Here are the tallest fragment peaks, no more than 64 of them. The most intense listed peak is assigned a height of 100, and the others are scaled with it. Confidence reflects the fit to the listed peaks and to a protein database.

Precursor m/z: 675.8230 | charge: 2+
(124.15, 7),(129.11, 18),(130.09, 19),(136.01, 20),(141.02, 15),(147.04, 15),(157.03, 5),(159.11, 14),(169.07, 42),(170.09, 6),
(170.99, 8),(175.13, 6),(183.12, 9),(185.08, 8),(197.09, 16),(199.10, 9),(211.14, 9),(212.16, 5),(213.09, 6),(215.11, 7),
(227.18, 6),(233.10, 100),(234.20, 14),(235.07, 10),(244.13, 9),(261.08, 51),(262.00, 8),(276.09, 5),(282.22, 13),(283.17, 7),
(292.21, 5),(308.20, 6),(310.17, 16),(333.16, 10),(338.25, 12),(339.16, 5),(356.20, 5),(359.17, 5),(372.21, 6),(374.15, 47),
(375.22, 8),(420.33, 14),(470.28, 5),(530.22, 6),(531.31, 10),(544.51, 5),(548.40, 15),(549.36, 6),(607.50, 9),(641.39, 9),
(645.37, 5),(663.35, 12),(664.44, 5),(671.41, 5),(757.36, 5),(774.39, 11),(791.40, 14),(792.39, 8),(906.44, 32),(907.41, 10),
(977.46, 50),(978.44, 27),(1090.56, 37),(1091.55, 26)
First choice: M[+15.9949]LLADQDQSWK
Confidence: 99%
Modifications: oxidation on M1
Monoisotopic mass: 1349.6286 Da
Precursor mass error: +2.1 ppm
Matched intensity: 64%
Bond coverage: 9 of 10
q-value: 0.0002
Neutral mass: 1349.631 Da
Fragment matches: y(1)-H2O+ at 129.11 | y(1)-NH3+ at 130.09 | y(1)+ at 147.04 | W immonium at 159.11 | a(2)+ at 233.10 | b(2)-NH3+ at 244.13 | b(2)+ at 261.08 | y(2)+ at 333.16 | b(3)-H2O+ at 356.20 | b(3)+ at 374.15 | b(3)+ isotope at 375.22 | y(3)+ at 420.33 | y(4)-H2O+ at 530.22 | y(4)-NH3+ at 531.31 | y(4)+ at 548.40 | y(4)+ isotope at 549.36 | y(5)-H2O+ at 645.37 | y(5)+ at 663.35 | y(5)+ isotope at 664.44 | b(6)-NH3+ at 671.41 | y(6)-NH3+ at 774.39 | y(6)+ at 791.40 | y(6)+ isotope at 792.39 | y(7)+ at 906.44 | y(7)+ isotope at 907.41 | y(8)+ at 977.46 | y(8)+ isotope at 978.44 | y(9)+ at 1090.56 | y(9)+ isotope at 1091.55

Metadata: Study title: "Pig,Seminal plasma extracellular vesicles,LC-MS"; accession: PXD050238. The origin of the sample is Sus scrofa domesticus. Sample conditions: strain: Yorkshire; material: seminal plasma extracellular vesicles; extract: ultracentrifugation-isolated vesicles, urea lysis, FASP trypsin digest. The enzyme used for digestion was trypsin. MS/MS on Orbitrap Fusion, fragmentation by HCD. Fragment m/z values are accurate only to about 0.5.